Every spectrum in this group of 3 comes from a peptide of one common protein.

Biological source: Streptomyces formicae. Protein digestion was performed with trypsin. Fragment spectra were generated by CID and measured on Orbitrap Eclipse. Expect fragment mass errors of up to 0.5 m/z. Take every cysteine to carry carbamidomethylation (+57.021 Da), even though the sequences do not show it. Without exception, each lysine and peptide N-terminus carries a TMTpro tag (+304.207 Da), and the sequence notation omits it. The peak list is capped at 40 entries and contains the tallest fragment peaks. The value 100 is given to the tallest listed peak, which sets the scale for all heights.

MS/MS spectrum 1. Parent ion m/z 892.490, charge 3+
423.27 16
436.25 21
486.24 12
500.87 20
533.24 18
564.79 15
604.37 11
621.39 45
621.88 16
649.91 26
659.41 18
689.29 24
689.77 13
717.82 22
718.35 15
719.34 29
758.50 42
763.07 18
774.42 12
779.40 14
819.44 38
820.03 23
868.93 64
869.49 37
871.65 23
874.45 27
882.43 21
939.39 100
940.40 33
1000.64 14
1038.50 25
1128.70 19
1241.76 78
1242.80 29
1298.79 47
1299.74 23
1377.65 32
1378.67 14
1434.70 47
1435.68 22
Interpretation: AVLAVIEQIGPELVGYDATEQR
Confidence: 0.99
Marked peaks:
b6(2+): 436.25
b7(2+): 500.87
y4: 533.24
y5: 604.37
b9(2+): 621.39
b10(2+): 649.91
b4: 659.41
y12(2+): 689.29
y13(2+): 717.82
y6: 719.34
b5: 758.50
b12(2+): 763.07
y14(2+): 774.42
b13(2+): 819.44
b14(2+): 868.93
b6: 871.65
y7: 882.43
y8: 939.39
y8 iso1: 940.40
b7: 1000.64
y9: 1038.50
b8: 1128.70
b9: 1241.76
b9 iso1: 1242.80
b10: 1298.79
b10 iso1: 1299.74
y12: 1377.65
y12 iso1: 1378.67
y13: 1434.70
y13 iso1: 1435.68

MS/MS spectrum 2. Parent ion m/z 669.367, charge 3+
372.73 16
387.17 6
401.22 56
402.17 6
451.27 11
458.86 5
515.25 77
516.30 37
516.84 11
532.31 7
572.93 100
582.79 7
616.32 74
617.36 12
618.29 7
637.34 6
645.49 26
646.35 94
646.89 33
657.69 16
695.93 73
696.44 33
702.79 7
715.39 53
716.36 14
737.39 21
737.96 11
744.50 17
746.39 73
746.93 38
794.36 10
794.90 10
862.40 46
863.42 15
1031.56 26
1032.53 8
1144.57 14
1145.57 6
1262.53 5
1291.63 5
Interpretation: VQIVGDDLFVTNPER
Confidence: 0.99
Marked peaks:
b4(2+): 372.73
y3: 401.22
y3 iso1: 402.17
b6(2+): 458.86
y4: 515.25
b2: 532.31
b8(2+): 572.93
y5: 616.32
y5 iso1: 617.36
b9-18(2+): 637.34
b3: 645.49
b9(2+): 646.35
b10(2+): 695.93
y6: 715.39
y6 iso1: 716.36
b11-18(2+): 737.39
y13(2+): 737.96
b4: 744.50
b11(2+): 746.39
b12-18(2+): 794.36
y7: 862.40
y7 iso1: 863.42
b7: 1031.56
b7 iso1: 1032.53
b8: 1144.57
b8 iso1: 1145.57
y11: 1262.53
b9: 1291.63

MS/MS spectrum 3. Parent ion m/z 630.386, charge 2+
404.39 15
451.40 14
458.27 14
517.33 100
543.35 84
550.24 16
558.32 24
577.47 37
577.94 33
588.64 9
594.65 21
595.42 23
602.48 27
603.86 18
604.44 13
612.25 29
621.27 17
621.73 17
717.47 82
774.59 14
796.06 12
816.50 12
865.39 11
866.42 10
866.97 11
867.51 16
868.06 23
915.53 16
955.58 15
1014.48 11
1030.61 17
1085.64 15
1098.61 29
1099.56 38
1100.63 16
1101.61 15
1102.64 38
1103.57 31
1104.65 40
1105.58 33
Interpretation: PSIDVVVAR
Confidence: 0.99
Marked peaks:
y5: 543.35
b3: 602.48
parent-18(2+): 621.27
b4: 717.47
b5: 816.50
b6: 915.53
b7: 1014.48
b8: 1085.64

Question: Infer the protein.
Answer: Enolase (eno, A0ABY3WSE9).

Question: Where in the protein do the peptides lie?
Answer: PSIDVVVAR (2-10), AVLAVIEQIGPELVGYDATEQR (67-88), VQIVGDDLFVTNPER (305-319).

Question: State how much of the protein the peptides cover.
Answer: 11%, that is 46 of 429 residues.